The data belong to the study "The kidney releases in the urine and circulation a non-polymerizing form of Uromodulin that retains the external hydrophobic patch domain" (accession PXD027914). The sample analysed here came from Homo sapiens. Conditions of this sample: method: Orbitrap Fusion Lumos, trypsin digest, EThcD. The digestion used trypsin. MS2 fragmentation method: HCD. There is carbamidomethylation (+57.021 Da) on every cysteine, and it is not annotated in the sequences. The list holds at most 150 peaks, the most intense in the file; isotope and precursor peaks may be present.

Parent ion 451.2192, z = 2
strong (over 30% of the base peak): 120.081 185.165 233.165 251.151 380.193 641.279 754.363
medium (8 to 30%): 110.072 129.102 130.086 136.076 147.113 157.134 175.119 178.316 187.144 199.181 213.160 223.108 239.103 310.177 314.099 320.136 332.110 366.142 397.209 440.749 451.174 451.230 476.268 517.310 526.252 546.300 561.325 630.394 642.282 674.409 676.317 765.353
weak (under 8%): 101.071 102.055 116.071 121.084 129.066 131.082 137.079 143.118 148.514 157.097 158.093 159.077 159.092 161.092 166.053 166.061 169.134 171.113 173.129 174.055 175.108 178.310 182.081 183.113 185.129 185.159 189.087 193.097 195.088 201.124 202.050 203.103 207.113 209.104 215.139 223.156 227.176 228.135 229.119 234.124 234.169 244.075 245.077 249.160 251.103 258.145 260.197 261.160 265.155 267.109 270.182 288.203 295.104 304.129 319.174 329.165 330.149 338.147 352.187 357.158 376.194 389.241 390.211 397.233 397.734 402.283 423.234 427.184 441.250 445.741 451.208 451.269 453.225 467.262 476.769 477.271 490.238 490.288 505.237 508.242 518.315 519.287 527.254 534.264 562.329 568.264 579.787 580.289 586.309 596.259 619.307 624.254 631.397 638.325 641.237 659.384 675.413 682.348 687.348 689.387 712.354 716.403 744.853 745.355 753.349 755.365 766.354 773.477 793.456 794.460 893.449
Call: FLN(deam)ESYK [secure]
Mods: deamidation on N3
Chemical formula: C42H60N8O14
Precursor mass error: +1.1 ppm
Explained intensity: 36%
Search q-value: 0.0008
Taxon: Homo sapiens
Peak assignments: y(1) 147.113, y(2) 310.177, y(3) 397.209, y(4) 526.252, y(5) 641.279, y(6) 754.363, b(2) 261.160, y(1)-H2O 129.102, y(1)-NH3 130.086, y(4)-H2O 508.242, y(5)-NH3 624.254, a(2) 233.165, N(deam)ES-H2O internal 314.099, N(deam)ES internal 332.110, E immonium 102.055, F immonium 120.081, Y immonium 136.076, F immonium iso1 121.084, Y immonium iso1 137.079, a(2) iso1 234.169, y(4) iso1 527.254, y(5) iso1 642.282, y(6) iso1 755.365